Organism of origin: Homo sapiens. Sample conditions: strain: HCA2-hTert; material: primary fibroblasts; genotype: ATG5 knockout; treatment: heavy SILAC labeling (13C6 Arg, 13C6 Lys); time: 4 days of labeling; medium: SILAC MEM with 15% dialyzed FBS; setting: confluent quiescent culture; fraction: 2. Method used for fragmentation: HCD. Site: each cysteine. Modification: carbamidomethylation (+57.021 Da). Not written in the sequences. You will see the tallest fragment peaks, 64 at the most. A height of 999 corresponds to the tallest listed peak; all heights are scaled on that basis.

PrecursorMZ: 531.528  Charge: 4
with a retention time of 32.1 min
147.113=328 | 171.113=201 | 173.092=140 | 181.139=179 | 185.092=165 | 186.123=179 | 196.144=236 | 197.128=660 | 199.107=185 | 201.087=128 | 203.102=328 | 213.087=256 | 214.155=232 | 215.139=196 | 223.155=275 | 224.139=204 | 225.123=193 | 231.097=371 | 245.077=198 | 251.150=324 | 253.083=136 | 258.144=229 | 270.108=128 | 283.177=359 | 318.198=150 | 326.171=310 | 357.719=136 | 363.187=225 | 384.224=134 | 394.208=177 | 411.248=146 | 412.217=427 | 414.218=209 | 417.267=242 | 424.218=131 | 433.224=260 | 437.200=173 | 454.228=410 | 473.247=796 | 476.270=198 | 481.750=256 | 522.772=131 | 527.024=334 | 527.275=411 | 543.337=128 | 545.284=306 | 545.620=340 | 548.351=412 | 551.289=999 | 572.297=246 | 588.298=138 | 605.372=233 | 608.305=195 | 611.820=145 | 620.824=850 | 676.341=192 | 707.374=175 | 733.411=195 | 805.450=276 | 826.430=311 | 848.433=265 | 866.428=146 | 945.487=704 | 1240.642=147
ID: QLTEPGKEPPTPDKEISEK
Estimated probability: 0.99
Formula: C92H151N23O34 | Monoisotopic mass: 2122.0794 Da | Intensity explained: 71% | Taxon: Homo sapiens | Precursor neutral mass: 2122.083 Da | Residues whose order the peaks leave open: Q1-E4, P5-E8, P10-T11, K14-E15, S17-E18
Ion assignments: 551.289 y15(3+) | 620.824 y11(2+) | 473.247 y8(2+) | 945.487 y8 | 197.128 internal LT-H2O | 412.217 internal EPGK | 527.275 precursor-NH3(4+) | 454.228 b4-H2O | 231.097 internal TE | 283.177 internal PGK | 527.024 precursor-H2O(4+) | 203.102 internal TE-CO | 147.113 y1 | 826.430 y15(2+) | 326.171 b3-NH3 | 848.433 y7 | 433.224 b8-H2O(2+) | 481.750 b9-H2O(2+) | 213.087 internal PD | 572.297 y10(2+) | 214.155 a2 | 258.144 y2-H2O | 363.187 y3 | 414.218 y11(3+) | 224.139 b2-H2O | 171.113 internal PT-CO | 476.270 y4 | 215.139 internal LT | 608.305 b6-H2O | 733.411 y6 | 225.123 b2-NH3 | 676.341 y12-H2O(2+) | 199.107 internal PT | 186.123 internal GK | 185.092 internal PD-CO | 1240.642 y11 | 866.428 b8-NH3 | 611.820 y11-H2O(2+) | 173.092 y3-H2O(2+)